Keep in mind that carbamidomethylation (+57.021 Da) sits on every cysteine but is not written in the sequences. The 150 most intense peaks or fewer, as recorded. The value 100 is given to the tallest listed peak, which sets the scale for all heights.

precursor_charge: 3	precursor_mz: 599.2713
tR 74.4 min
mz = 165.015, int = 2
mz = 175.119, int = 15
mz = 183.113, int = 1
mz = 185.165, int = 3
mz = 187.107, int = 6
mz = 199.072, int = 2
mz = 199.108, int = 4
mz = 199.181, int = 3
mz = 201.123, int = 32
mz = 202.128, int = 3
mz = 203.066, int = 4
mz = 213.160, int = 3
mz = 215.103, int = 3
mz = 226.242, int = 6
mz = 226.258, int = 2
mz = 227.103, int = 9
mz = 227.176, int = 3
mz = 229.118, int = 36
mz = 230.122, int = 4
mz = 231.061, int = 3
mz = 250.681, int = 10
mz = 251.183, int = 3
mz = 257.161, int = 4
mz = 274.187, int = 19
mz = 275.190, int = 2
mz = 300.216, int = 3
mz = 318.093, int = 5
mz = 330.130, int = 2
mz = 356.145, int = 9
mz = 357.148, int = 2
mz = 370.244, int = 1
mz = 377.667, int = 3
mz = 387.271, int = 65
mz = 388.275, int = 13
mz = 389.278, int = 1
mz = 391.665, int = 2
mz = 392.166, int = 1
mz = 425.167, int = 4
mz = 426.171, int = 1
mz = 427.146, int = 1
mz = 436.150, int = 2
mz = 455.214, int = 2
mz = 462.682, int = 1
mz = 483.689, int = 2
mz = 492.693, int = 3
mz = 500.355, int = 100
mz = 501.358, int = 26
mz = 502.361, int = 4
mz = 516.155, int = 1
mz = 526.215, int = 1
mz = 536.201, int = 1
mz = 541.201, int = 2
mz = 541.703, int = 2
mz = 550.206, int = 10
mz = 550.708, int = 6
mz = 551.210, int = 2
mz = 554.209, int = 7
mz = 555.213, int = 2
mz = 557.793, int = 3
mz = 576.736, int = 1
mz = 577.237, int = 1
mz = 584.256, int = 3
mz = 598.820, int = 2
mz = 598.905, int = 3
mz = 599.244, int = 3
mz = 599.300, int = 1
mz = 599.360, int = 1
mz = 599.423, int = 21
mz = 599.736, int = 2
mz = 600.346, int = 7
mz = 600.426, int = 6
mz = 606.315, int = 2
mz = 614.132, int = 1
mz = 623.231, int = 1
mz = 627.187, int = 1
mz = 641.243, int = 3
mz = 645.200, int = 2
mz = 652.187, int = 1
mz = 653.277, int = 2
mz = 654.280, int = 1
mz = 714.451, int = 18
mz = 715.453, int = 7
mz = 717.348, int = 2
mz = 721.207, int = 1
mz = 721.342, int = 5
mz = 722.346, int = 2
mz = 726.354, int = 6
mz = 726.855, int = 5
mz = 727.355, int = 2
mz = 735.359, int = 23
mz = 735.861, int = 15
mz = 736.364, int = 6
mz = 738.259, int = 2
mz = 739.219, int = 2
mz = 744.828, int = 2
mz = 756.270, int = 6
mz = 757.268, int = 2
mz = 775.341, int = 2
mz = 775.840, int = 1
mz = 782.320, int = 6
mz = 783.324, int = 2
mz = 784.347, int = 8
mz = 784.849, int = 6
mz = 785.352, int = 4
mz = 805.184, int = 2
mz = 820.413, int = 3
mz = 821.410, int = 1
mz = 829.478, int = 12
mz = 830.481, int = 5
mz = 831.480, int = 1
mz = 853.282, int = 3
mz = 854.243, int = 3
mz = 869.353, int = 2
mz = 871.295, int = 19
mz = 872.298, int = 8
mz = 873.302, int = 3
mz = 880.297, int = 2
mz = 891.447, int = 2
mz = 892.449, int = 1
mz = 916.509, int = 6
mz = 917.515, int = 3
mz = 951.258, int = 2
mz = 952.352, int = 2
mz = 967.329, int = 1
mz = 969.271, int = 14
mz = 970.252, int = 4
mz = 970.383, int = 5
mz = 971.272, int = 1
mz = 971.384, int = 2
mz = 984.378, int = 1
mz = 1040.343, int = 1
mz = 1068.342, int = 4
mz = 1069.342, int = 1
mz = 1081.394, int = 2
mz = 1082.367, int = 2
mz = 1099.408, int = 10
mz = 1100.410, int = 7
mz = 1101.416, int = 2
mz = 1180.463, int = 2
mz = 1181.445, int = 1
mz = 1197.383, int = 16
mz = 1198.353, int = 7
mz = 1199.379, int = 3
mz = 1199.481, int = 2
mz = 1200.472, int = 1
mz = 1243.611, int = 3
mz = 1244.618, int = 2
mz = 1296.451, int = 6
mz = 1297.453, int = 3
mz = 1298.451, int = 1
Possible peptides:
* VEPEES(+79.97)ESDDVIIVR (99%)
Modified residues: phosphorylation on S6; Calculated monoisotopic mass: 1794.7925 Da; Mass error: -0.2 ppm; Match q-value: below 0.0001; Measured neutral mass: 1794.792 Da
Interpreted peaks: 175.119 = y1 | 274.187 = y2 | 387.271 = y3 | 500.355 = y4 | 250.681 = y4++ | 300.216 = y5++ | 714.451 = y6 | 829.478 = y7 | 916.509 = y8 | 784.347 = y13++ | 229.118 = b2 | 455.214 = b4 | 584.256 = b5 | 880.297 = b7 | 967.329 = b8 | 1197.383 = b10 | 1296.451 = b11 | 257.161 = y2-NH3 | 370.244 = y3-NH3 | 557.793 = y10-H3PO4++ | 1243.611 = y11-H3PO4 | 735.359 = y13-H3PO4++ | 775.341 = y13-H2O++ | 653.277 = b6-H3PO4 | 782.320 = b7-H3PO4 | 869.353 = b8-H3PO4 | 984.378 = b9-H3PO4 | 1099.408 = b10-H3PO4 | 201.123 = a2 | 185.165 = internal-VI-CO | 187.107 = internal-DV-CO | 199.108 = internal-EP-CO | 199.181 = internal-II-CO | 203.066 = internal-SD | 213.160 = internal-VI | 215.103 = internal-DV | 227.103 = internal-EP | 227.176 = internal-II | 231.061 = internal-DD | 318.093 = internal-SDD | 330.130 = internal-DDV | 356.145 = internal-EPE | 652.187 = internal-PEES(+79.97)E | 739.219 = internal-PEES(+79.97)ES | 202.128 = a2 isotope | 230.122 = b2 isotope | 251.183 = y4++ isotope | 275.190 = y2 isotope | 357.148 = internal-EPE isotope | 388.275 = y3 isotope | 389.278 = y3 2nd isotope | 501.358 = y4 isotope | 502.361 = y4 2nd isotope | 654.280 = b6-H3PO4 isotope | 715.453 = y6 isotope | 735.861 = y13-H3PO4++ isotope | 736.364 = y13-H3PO4++ 2nd isotope | 775.840 = y13-H2O++ isotope | 783.324 = b7-H3PO4 isotope | 784.849 = y13++ isotope | 785.352 = y13++ 2nd isotope | 830.481 = y7 isotope | 831.480 = y7 2nd isotope | 917.515 = y8 isotope | 1100.410 = b10-H3PO4 isotope | 1101.416 = b10-H3PO4 2nd isotope | 1244.618 = y11-H3PO4 isotope | 1297.453 = b11 isotope | 1298.451 = b11 2nd isotope

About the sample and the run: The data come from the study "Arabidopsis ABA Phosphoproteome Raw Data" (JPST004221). The sample originates from Arabidopsis thaliana. The sample: strain: Col-0; genotype: wild type; material: root; treatment: abscisic acid (ABA); dose: 50 µM; time: 0 min; extract: phosphopeptide enrichment (HAMMOC). The proteins underwent trypsin digestion. Fragmentation was carried out by HCD, with Q Exactive as the instrument.